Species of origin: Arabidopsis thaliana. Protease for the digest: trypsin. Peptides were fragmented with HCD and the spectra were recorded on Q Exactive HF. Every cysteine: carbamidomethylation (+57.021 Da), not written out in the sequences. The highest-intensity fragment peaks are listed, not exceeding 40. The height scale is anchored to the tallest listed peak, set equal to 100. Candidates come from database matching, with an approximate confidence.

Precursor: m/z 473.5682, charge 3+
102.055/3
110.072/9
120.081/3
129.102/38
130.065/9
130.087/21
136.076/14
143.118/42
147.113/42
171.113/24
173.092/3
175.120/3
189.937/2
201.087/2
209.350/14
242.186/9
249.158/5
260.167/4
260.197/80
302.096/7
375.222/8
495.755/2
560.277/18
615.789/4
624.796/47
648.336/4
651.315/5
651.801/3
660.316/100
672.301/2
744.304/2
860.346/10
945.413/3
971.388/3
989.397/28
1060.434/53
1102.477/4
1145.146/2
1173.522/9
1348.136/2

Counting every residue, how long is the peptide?
12 residues.

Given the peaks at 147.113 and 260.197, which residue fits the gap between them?
The peaks are 113.084 apart, matching leucine or isoleucine (L/I) with residue mass 113.084.

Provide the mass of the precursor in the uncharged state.
Evaluating 3 × (m/z − 1.00728) gives 1417.683 Da.

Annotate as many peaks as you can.
147.113 y1; 260.197 y2; 375.222 y3; 648.336 y5; 495.755 y8++; 560.277 y9++; 624.796 y10++; 660.316 y11++; 171.113 b2; 129.102 y1-H2O; 130.087 y1-NH3; 242.186 y2-H2O; 615.789 y10-H2O++; 651.315 y11-H2O++; 651.801 y11-NH3++; 143.118 a2; 173.092 internal AE-CO; 201.087 internal AE; 102.055 immonium E

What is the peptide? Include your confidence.
VAEERGESWDLK
Est. probability: 99%

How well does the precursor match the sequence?
The calculated m/z is 473.5685, so the error is -0.7 ppm.